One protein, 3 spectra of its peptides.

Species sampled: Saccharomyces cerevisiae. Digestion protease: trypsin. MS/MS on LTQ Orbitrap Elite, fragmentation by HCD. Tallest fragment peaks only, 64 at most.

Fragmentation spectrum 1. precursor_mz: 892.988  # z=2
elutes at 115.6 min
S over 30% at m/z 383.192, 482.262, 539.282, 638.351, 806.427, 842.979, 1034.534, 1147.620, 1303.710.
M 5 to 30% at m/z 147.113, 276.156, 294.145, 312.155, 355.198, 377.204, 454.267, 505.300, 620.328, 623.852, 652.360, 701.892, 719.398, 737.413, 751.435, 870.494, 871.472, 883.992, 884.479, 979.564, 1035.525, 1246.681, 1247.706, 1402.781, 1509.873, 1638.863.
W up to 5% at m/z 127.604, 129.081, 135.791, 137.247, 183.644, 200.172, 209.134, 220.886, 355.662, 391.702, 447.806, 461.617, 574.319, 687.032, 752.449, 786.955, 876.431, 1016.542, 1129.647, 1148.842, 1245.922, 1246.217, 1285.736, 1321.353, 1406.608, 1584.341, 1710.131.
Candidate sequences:
  (pyro)-QTVAVGVIK(succ)SVDKTEK (secure)
Marked peaks: y11 1303.71, b4 383.19, y9 1147.62, b5 482.26, b6 539.28, b7 638.35, y7 806.43, y8 1034.53, y11²⁺ 652.36, y12²⁺ 701.89, y13²⁺ 737.41, y4 505.30, y12 1402.78, b3 312.16, parent-H2O²⁺ 883.99, parent-NH3²⁺ 884.48, a5 454.27, y10 1246.68, b15 1638.86, b8 751.44, y1 147.11, b3-H2O 294.15, y6 719.40, a4 355.20, y5 620.33, y3 377.20, y10²⁺ 623.85, y2 276.16, y9²⁺ 574.32, y14²⁺ 786.96

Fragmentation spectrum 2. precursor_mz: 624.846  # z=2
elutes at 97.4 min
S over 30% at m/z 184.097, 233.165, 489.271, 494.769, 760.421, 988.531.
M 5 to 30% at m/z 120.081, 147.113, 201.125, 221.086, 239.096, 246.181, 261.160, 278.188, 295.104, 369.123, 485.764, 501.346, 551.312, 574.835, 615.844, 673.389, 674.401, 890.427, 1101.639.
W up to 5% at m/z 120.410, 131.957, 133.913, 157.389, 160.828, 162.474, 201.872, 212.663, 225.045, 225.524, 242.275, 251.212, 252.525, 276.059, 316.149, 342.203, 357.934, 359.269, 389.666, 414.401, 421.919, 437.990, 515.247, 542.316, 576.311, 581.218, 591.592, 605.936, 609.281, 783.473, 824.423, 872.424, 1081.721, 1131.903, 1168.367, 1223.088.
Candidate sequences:
  FLK(succ)SGDAALVK (secure)
Marked peaks: y8 760.42, y9 988.53, a2 233.17, y9²⁺ 494.77, b3 489.27, y10²⁺ 551.31, y7 673.39, b2 261.16, imm(F) 120.08, y1 147.11, y2 246.18, parent-H2O²⁺ 615.84, y9-H2O²⁺ 485.76, b8 890.43, K(succ)S internal 316.15, b8-H2O 872.42, y3 359.27, LK(succ) internal 342.20

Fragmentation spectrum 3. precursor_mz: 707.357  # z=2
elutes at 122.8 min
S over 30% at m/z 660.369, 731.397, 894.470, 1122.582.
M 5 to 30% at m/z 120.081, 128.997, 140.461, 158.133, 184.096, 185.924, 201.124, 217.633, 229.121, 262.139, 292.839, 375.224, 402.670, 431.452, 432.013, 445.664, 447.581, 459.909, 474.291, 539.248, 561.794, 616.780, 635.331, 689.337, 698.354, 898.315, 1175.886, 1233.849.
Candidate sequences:
  GSFK(succ)YAWVLDK (secure)
Marked peaks: y7 894.47, y8 1122.58, y5 660.37, y3 375.22, y9²⁺ 635.33, imm(F) 120.08, y8²⁺ 561.79, parent-H2O²⁺ 698.35, FK(succ)Y internal 539.25, y2 262.14, y4 474.29

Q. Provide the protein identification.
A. Elongation factor 1-alpha (TEF1, P02994).

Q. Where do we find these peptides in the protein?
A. GSFKYAWVLDK (52-62), FLKSGDAALVK (391-401), QTVAVGVIKSVDKTEK (429-444).

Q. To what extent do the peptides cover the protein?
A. 8% of the sequence (38 out of 458 residues).